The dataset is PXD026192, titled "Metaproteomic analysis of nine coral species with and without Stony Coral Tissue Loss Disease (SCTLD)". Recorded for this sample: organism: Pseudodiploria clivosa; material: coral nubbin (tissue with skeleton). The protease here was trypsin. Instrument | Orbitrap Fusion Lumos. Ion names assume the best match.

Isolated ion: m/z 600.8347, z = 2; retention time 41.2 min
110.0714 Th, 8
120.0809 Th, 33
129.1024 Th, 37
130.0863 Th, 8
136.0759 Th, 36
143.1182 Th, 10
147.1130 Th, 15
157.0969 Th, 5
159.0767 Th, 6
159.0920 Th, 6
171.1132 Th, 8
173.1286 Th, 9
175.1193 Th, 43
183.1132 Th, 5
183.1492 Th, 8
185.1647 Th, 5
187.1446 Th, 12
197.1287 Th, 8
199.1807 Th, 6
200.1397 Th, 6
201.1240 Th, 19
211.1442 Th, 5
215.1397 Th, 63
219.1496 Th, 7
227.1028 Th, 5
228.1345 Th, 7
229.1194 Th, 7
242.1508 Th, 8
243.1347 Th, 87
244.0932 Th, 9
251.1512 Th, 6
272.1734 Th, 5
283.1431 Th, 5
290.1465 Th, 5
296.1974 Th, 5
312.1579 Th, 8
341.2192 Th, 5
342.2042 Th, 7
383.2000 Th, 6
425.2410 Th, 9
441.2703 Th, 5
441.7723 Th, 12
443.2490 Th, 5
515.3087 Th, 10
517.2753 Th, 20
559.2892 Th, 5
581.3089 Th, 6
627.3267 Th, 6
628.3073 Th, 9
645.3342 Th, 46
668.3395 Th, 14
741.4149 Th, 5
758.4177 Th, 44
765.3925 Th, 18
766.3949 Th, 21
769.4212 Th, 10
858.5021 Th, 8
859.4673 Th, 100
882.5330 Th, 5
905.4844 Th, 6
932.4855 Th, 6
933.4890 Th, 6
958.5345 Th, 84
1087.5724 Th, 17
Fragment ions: 175.1193 (y1 +R), 290.1465 (y2 +N(+0.98)), 517.2753 (y4 +NL), 645.3342 (y5 +Q), 758.4177 (y6 +I), 859.4673 (y7 +T), 958.5345 (y8 +V), 1087.5724 (y9 +E), 243.1347 (b2 +LE), 342.2042 (b3 +V), 443.2490 (b4 +T), 628.3073 (y5-17), 425.2410 (b4-18), 215.1397 (a2), 173.1286 (internal-VT-28), 183.1132 (internal-VT-18), 200.1397 (internal-NL-28), 201.1240 (internal-VT), 228.1345 (internal-NL), 229.1194 (internal-EV), 242.1508 (internal-IQ)
Match: LEVTIQNLN(+0.98)R
P(correct): 0.98
Chemical formula: C51H89N15O18 | Calculated mass: 1199.6510 Da | Mass error: +3.2 ppm | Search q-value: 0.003 | Precursor neutral mass: 1199.655 Da | Residues whose order the peaks leave open: N7-L8